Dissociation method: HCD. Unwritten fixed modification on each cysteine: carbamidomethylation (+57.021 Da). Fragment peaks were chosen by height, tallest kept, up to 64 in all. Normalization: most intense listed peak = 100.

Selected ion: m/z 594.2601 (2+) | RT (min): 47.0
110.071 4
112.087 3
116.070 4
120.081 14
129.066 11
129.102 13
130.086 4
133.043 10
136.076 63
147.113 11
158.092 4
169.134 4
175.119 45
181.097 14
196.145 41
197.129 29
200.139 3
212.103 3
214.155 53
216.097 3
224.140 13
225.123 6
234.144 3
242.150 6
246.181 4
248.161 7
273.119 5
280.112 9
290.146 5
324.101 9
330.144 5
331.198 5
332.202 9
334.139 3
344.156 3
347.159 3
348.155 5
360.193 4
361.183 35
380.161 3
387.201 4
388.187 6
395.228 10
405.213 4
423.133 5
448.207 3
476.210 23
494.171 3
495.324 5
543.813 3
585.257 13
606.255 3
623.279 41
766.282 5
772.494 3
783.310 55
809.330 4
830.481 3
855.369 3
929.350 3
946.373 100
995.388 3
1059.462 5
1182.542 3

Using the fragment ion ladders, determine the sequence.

Since the precursor at m/z 594.2601 has charge 2+, its neutral mass is 1186.506 Da.

y-ion series, C-terminus onward, starting at 19.018 (water plus a proton):
y1 175.119: +156.101 = R
y2 290.146: +115.027 = D
y3 361.183: +71.037 = A
y4 476.210: +115.027 = D
y5 623.279: +147.069 = F
y6 783.310: +160.031 = C(+57.02)
y7 946.373: +163.063 = Y
y8 1059.462: +113.089 = L/I
Delta (MH+ - last y): 128.05 = Q

Reading from the N-terminal end, the b series starts at a proton (1.007):
b2 242.150: +241.143 = a gap that may be L/I + Q (this step gives no order)
b3 405.213: +163.063 = Y

Matched peptide: QIYCFDADR. Calculated mass: 1186.508 Da. Note that the steps do not separate L from I.

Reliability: firm
Matched peaks:
  112.09 Imm-R-NH3
  120.08 Imm-F
  133.04 Imm-C(cam)
  136.08 Imm-Y
  158.09 y1-NH3
  175.12 y1
  214.16 a2
  224.14 b2-H2O
  225.12 b2-NH3
  242.15 b2
  273.12 y2-NH3
  290.15 y2
  324.10 int(YC)
  334.14 int(FDA)
  344.16 y3-NH3
  361.18 y3
  387.20 b3-H2O
  388.19 b3-NH3
  405.21 b3
  423.13 int(CFD)
  476.21 y4
  494.17 int(CFDA)
  585.26 parent-H2O++
  606.26 y5-NH3
  623.28 y5
  766.28 y6-NH3
  783.31 y6
  809.33 b6-H2O
  929.35 y7-NH3
  946.37 y7
  995.39 b8-H2O
  1059.46 y8